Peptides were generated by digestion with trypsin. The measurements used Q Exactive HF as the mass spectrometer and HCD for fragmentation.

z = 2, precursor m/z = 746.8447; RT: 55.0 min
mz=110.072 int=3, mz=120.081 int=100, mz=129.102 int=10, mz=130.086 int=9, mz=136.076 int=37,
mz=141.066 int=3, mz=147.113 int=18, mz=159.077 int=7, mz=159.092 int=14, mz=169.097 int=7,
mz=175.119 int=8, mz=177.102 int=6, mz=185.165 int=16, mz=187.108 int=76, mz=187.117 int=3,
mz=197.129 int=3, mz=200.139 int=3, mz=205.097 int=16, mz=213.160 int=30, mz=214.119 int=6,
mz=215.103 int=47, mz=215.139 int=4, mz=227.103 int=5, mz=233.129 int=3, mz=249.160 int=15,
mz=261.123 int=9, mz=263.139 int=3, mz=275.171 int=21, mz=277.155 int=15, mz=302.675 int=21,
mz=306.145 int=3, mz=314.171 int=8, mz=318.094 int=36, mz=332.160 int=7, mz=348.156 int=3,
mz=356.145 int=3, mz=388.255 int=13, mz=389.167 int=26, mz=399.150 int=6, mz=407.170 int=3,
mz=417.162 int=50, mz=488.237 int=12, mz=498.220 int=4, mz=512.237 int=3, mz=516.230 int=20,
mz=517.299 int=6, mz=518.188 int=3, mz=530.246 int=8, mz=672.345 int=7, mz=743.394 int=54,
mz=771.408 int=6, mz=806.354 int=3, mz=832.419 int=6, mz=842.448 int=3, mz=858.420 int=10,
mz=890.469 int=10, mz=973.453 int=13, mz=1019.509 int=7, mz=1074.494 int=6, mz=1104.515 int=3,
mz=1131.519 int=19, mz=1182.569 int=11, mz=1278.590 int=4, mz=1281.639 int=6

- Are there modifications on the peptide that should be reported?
  No modifications to list.

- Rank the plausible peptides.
  #1 DVFGTDDPEAIGEK, probability 0.99

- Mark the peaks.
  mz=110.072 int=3 unassigned, mz=120.081 int=100 F immonium, mz=129.102 int=10 y1-H2O+, mz=130.086 int=9 y1-NH3+, mz=136.076 int=37 unassigned,
mz=141.066 int=3 internal GT-H2O, mz=147.113 int=18 y1+, mz=159.077 int=7 internal GT, mz=159.092 int=14 unassigned, mz=169.097 int=7 unassigned,
mz=175.119 int=8 unassigned, mz=177.102 int=6 internal FG-CO, mz=185.165 int=16 unassigned, mz=187.108 int=76 a2+, mz=187.117 int=3 unassigned,
mz=197.129 int=3 unassigned, mz=200.139 int=3 unassigned, mz=205.097 int=16 internal FG, mz=213.160 int=30 unassigned, mz=214.119 int=6 unassigned,
mz=215.103 int=47 b2+, mz=215.139 int=4 unassigned, mz=227.103 int=5 internal PE, mz=233.129 int=3 unassigned, mz=249.160 int=15 unassigned,
mz=261.123 int=9 unassigned, mz=263.139 int=3 unassigned, mz=275.171 int=21 unassigned, mz=277.155 int=15 unassigned, mz=302.675 int=21 unassigned,
mz=306.145 int=3 internal FGT, mz=314.171 int=8 internal EAI, mz=318.094 int=36 unassigned, mz=332.160 int=7 unassigned, mz=348.156 int=3 unassigned,
mz=356.145 int=3 unassigned, mz=388.255 int=13 unassigned, mz=389.167 int=26 unassigned, mz=399.150 int=6 unassigned, mz=407.170 int=3 unassigned,
mz=417.162 int=50 unassigned, mz=488.237 int=12 unassigned, mz=498.220 int=4 unassigned, mz=512.237 int=3 unassigned, mz=516.230 int=20 unassigned,
mz=517.299 int=6 y5+, mz=518.188 int=3 unassigned, mz=530.246 int=8 unassigned, mz=672.345 int=7 unassigned, mz=743.394 int=54 y7+,
mz=771.408 int=6 unassigned, mz=806.354 int=3 unassigned, mz=832.419 int=6 unassigned, mz=842.448 int=3 unassigned, mz=858.420 int=10 y8+,
mz=890.469 int=10 unassigned, mz=973.453 int=13 y9+, mz=1019.509 int=7 unassigned, mz=1074.494 int=6 y10+, mz=1104.515 int=3 unassigned,
mz=1131.519 int=19 y11+, mz=1182.569 int=11 unassigned, mz=1278.590 int=4 y12+, mz=1281.639 int=6 unassigned